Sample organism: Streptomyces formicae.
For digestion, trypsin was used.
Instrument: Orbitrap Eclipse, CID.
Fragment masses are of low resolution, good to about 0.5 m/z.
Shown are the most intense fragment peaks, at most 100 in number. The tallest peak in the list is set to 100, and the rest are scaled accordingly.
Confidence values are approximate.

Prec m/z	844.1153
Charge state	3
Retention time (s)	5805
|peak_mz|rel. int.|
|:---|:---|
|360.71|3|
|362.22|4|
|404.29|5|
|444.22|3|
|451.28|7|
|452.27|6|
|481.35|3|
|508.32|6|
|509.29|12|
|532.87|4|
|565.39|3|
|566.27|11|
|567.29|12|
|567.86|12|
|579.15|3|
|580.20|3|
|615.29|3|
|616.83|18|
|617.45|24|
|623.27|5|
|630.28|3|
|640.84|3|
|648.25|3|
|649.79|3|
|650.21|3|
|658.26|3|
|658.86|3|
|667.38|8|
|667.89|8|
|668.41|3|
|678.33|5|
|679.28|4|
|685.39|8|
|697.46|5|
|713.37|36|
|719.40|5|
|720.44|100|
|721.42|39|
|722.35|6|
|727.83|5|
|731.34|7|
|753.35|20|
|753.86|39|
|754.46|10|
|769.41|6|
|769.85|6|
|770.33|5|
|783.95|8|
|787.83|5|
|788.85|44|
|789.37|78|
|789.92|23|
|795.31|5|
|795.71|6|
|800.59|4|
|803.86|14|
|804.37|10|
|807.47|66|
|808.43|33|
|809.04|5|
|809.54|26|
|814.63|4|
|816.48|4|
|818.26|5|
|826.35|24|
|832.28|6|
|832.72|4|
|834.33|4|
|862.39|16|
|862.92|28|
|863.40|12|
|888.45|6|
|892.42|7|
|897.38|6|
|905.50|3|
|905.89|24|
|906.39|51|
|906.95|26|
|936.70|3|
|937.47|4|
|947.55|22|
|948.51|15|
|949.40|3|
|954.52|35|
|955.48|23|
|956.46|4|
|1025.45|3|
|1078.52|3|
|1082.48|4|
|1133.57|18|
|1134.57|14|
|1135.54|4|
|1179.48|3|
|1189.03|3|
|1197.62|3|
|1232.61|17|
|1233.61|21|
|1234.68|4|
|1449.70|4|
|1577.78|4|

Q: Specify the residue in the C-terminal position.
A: K (lysine).

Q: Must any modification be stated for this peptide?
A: Yes, as follows: a TMTpro tag on the N-terminus and a TMTpro tag on K18.

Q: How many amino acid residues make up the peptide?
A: 18 residues.

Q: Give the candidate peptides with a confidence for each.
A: [TMTpro]-VSDIDLWVTDGAFSPDGK[TMTpro]
Assignment confidence: very strong

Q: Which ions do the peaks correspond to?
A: 404.29 b1; 451.28 y1; 508.32 y2; 567.29 b7^2+; 616.83 b8^2+; 649.79 y10^2+; 667.38 b9^2+; 719.40 b4; 720.44 y4; 721.42 y4 isotope; 753.86 b11^2+; 789.37 b12^2+; 807.47 y5; 808.43 y5 isotope; 816.48 b5-H2O; 862.92 b13^2+; 905.89 b14^2+; 906.95 y14^2+; 937.47 y6-NH3; 947.55 b6; 948.51 b6 isotope; 954.52 y6; 955.48 y6 isotope; 1082.48 y8; 1133.57 b7; 1134.57 b7 isotope; 1197.62 y9; 1232.61 b8

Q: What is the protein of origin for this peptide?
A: Integral membrane protein (KY5_3601c, A0A291QAA5), residues 193 to 210.

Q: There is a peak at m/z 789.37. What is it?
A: Ion: b12^2+. m/z: 789.37. Corresponds to the first 12 residues (VSDIDLWVTDGA), charge 2+.

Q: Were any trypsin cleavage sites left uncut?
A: No site was missed.

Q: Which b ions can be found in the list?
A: b1, b4, b6, b7, b8, b9, b11, b12, b13 and b14.